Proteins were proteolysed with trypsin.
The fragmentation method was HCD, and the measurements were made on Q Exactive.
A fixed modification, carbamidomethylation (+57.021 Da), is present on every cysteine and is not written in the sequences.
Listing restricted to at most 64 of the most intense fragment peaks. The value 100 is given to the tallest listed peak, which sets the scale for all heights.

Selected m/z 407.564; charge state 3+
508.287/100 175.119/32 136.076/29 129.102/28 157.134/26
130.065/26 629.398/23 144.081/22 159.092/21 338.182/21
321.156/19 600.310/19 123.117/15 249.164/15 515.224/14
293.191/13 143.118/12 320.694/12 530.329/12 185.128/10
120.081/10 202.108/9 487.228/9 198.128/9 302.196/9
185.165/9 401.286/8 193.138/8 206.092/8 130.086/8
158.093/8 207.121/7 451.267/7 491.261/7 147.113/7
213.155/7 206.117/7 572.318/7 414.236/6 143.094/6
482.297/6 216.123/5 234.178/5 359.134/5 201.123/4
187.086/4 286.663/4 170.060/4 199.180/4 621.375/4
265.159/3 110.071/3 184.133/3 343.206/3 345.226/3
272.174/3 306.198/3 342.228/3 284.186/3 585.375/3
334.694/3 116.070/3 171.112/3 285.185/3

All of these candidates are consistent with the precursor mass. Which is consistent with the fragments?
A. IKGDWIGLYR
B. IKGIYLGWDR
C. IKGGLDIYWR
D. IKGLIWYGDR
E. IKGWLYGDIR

Answer: A
The b and y ions that match come to 7 for A, 1 for B, 1 for C, 1 for D and 1 for E.

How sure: 0.95
Labelled peaks:
136.076,Y immonium
158.093,y1-NH3
159.092,W immonium
175.119,y1
321.156,y2-NH3
338.182,y2
359.134,internal GDW
414.236,b4
451.267,y3
487.228,internal KGDW
491.261,y4-NH3
508.287,y4
572.318,a5
600.310,b5
621.375,y5